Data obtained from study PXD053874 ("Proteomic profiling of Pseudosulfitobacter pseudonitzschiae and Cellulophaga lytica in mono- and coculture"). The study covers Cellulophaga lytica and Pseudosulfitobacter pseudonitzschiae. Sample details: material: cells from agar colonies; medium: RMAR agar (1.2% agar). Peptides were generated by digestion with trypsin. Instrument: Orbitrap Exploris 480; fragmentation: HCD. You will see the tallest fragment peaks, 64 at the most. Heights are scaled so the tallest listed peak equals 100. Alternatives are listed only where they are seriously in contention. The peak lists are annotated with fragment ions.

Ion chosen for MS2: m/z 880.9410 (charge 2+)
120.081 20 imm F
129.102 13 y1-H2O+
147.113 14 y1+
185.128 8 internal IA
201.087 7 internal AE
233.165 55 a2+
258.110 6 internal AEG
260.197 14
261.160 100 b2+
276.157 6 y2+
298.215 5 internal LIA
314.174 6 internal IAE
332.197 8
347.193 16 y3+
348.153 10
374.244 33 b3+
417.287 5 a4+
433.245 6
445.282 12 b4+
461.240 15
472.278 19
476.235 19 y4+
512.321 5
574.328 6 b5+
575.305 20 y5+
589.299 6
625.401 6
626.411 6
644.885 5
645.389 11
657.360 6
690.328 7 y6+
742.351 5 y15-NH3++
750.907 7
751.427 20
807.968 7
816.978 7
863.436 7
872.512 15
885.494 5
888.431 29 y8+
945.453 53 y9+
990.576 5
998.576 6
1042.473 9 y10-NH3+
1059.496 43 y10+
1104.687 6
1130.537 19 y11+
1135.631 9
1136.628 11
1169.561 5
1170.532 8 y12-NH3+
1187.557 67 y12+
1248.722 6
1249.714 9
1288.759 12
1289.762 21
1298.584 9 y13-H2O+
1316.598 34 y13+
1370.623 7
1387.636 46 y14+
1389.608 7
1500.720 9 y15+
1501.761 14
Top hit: FLIAEGANGPTDVEAEK
Certainty: very strong, 99%
Alternatives: none
Theoretical neutral mass: 1759.8628 Da; Precursor error: +2.6 ppm; Share of listed intensity explained: 69%; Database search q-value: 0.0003; Protein match: Glutamate dehydrogenase (Celly_1161, F0RFP1); Residues: 321-337; Measured neutral mass: 1759.867 Da; Cleavage: one end was not made by the enzyme; Order not shown by the fragments: F1-L2, P10-T11